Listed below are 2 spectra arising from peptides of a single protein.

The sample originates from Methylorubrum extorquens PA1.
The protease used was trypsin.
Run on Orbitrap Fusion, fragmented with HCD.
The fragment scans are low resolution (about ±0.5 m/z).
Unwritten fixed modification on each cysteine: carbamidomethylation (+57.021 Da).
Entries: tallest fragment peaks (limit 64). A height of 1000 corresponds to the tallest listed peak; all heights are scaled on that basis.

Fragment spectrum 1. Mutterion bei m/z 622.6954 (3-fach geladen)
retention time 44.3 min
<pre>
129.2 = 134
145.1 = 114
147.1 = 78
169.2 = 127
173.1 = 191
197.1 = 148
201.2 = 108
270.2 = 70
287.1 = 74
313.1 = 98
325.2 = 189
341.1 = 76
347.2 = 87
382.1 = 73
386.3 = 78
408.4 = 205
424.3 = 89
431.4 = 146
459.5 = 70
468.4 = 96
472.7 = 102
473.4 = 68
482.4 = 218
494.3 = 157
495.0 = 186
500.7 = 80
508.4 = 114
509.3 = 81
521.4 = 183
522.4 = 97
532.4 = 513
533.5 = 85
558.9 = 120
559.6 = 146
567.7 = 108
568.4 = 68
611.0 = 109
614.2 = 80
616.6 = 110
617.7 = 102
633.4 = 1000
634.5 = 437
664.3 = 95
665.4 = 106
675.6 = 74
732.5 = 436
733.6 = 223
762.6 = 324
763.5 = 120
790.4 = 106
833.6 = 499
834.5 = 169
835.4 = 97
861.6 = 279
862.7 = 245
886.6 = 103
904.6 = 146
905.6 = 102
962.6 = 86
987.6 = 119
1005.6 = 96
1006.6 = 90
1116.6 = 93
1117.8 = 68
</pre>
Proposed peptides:
- KPVPVPSGVTATVTGQTVK: firm, 99%
Peak assignments:
129.2	y1-18
147.1	y1
325.2	b3
347.2	y3
431.4	b9^2
508.4	b11-18^2
521.4	b5
532.4	y5
533.5	y5 M+1
558.9	b12-18^2
633.4	y6
634.5	y6 M+1
732.5	y7
733.6	y7 M+1
762.6	b8
763.5	b8 M+1
833.6	y8
834.5	y8 M+1
861.6	b9
886.6	y9-18
904.6	y9
905.6	y9 M+1
962.6	b10
987.6	y10-18
1005.6	y10

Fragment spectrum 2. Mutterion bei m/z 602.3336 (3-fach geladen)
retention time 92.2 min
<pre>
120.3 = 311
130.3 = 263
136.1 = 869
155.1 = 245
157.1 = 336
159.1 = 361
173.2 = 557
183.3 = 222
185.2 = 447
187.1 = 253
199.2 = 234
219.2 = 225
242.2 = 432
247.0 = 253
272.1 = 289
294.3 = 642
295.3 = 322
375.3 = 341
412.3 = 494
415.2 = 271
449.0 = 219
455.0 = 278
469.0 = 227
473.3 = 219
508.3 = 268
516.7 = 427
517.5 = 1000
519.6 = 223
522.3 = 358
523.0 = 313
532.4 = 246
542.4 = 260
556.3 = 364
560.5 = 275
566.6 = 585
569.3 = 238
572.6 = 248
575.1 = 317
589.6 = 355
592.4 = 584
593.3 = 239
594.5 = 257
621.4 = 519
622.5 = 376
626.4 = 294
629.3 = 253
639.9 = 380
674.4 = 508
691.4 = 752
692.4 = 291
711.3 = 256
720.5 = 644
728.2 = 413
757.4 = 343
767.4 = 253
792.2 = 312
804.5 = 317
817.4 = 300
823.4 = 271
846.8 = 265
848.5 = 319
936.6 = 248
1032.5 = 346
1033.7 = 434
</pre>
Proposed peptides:
- GELQFVVPSQVVVEFK: firm, 99%
Peak assignments:
120.3	immonium F
159.1	a2
187.1	b2
294.3	y2
516.7	y9^2
522.3	y4
566.6	y10^2
621.4	y5
674.4	b6
720.5	y6
848.5	y7
1032.5	y9

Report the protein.
Large ribosomal subunit protein uL6 (rplF, A9W4S5).

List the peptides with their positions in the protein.
KPVPVPSGVTATVTGQTVK (7-25), GELQFVVPSQVVVEFK (31-46).

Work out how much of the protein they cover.
35 of 177 amino acid residues (20%).